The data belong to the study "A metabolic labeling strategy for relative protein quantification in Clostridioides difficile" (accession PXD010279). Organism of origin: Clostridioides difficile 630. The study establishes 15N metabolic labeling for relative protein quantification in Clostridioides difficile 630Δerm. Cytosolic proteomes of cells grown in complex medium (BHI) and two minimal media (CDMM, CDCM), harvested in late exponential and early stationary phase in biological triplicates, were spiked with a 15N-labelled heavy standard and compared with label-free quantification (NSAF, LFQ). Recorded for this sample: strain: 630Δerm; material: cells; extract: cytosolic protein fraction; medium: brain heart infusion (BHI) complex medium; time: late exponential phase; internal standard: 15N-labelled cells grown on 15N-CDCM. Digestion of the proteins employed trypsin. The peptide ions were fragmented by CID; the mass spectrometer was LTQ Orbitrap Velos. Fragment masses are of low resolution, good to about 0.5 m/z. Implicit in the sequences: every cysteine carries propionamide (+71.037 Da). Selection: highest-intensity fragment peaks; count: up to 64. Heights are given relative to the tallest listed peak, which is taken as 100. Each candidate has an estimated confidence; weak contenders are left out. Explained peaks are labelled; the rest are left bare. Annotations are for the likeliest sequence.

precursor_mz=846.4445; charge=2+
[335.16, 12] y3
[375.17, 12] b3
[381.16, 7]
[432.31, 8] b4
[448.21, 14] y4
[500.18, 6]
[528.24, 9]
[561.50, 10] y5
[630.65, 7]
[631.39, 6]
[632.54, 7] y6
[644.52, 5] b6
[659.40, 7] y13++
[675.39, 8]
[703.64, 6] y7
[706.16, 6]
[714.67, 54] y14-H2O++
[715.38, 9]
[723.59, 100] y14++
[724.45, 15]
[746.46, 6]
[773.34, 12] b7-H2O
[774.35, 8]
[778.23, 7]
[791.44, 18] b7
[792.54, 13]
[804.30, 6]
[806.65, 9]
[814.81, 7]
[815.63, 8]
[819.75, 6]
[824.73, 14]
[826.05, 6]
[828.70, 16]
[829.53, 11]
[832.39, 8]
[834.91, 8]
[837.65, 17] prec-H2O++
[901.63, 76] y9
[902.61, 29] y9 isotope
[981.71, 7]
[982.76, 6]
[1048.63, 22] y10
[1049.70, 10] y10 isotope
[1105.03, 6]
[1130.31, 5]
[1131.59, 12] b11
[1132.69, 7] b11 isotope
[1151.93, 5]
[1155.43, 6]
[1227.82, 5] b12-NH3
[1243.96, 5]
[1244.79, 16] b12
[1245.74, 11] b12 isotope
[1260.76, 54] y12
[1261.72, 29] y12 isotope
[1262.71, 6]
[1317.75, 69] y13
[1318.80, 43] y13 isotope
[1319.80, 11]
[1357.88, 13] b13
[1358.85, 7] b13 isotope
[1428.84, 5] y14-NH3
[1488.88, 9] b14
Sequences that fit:
1) FVQGPDFPTAAIIMGK	99%
Share of listed intensity explained: 73% | Organism: Clostridioides difficile | Residues whose order the peaks leave open: F1-V2, P5-D6, P8-T9, G15-K16